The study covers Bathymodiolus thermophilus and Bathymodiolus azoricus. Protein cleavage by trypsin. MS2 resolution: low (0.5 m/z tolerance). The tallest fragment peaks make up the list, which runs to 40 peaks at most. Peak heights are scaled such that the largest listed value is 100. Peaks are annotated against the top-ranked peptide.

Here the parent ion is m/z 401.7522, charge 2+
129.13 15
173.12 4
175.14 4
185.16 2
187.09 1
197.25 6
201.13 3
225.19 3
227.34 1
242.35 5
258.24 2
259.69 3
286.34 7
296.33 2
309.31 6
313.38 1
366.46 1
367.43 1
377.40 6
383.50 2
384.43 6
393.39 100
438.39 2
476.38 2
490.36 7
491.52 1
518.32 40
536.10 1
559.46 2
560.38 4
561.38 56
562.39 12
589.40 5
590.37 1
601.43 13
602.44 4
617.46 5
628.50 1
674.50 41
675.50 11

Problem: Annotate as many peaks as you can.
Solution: 175.14 y1, 377.40 y3, 490.36 y4, 561.38 y5, 674.50 y6, 242.35 b2, 628.50 b6, 225.19 b2-17, 491.52 y4 13C, 562.39 y5 13C, 675.50 y6 13C

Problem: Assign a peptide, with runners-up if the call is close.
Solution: KIALAMR
Estimated confidence: 0.99